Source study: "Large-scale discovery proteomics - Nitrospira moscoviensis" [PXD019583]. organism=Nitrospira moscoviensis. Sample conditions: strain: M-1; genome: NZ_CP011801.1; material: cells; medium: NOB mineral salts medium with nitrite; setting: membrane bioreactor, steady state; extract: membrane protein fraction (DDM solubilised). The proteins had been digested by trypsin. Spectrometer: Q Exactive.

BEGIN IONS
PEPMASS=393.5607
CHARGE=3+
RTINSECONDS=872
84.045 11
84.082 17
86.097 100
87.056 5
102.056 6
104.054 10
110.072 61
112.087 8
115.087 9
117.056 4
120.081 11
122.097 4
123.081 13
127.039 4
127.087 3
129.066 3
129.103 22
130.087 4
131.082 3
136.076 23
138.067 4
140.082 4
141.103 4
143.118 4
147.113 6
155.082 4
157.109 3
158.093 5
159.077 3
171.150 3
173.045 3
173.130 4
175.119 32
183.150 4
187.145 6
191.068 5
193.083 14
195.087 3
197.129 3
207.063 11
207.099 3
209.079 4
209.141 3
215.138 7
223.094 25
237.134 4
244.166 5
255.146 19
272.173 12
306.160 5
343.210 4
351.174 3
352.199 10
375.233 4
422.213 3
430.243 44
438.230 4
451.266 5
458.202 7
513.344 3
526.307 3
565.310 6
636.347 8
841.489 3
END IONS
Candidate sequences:
* TLHVNALSAPR | 0.99
Modifications: none; Elemental formula: C51H87N17O15; Theoretical neutral mass: 1177.6568 Da; Error: +3.0 ppm; Share of listed intensity explained: 55%; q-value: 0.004; Source protein: Small ribosomal subunit protein bS20 (rpsT, A0A0K2GK23); Residues: 81-91; Organism: Nitrospira moscoviensis; Neutral mass: 1177.660 Da; Order not fixed by the main ion series: T1-L2
Fragment annotation: 86.097: imm. L/I | 110.072: imm. H | 430.243: y4 | 175.119: y1 | 255.146: y2-NH3 | 272.173: y2 | 352.199: b3 | 112.087: imm. R-NH3 | 636.347: b6 | 215.138: b2 | 187.145: a2 | 565.310: b5 | 87.056: imm. N | 158.093: y1-NH3 | 451.266: b4 | 237.134: int. HV | 343.210: y3 | 197.129: b2-H2O | 157.109: y1-H2O | 131.082: int. SA-CO | 209.141: int. HV-CO | 159.077: int. SA | 422.213: int. HVNA